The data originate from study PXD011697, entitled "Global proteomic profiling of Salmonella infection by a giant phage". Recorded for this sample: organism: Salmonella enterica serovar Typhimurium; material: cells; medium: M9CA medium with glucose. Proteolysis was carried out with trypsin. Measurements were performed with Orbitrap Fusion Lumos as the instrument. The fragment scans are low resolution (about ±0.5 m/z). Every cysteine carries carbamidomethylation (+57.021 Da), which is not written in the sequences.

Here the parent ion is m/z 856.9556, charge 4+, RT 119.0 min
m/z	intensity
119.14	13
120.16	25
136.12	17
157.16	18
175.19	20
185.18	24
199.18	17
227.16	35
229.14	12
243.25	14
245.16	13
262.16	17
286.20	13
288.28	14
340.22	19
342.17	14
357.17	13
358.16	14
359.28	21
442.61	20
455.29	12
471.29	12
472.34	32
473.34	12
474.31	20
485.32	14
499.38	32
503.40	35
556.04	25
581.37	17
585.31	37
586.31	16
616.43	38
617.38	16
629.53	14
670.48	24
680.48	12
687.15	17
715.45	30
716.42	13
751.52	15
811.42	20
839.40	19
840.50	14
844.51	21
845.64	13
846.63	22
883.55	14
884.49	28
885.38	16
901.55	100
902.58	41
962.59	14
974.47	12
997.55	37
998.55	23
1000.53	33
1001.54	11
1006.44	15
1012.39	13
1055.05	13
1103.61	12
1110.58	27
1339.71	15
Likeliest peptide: ALAM(+15.99)RPEVILFDEPTSALDPELVGEVLNTIR [99%]
PTMs: oxidation on M4
Molecular formula: C152H250N38O49S
Theoretical neutral mass: 3423.7960 Da
Cleavages seen: 16 of 30
Precursor neutral mass: 3423.793 Da
Order not fixed by the main ion series: A1-L2, A3-V8, P14-D19, P20-L22, N28-T29
Interpreted peaks: 120.16 [immonium F], 157.16 [a2 or y1-18], 175.19 [y1], 185.18 [b2], 288.28 [y2], 485.32 [y4-18], 499.38 [b9^2], 503.40 [y4], 556.04 [b10^2], 616.43 [y5], 617.38 [y5 isotope], 629.53 [b11^2], 670.48 [y12^2], 687.15 [b12^2], 715.45 [y6], 716.42 [y6 isotope], 751.52 [b13^2], 844.51 [y7], 845.64 [y7 isotope], 883.55 [y8-18], 884.49 [b8], 885.38 [b8 isotope], 901.55 [y8], 902.58 [y8 isotope], 962.59 [y18^2], 997.55 [b9], 998.55 [b9 isotope], 1000.53 [y9], 1001.54 [y9 isotope], 1110.58 [b10], 1339.71 [y12]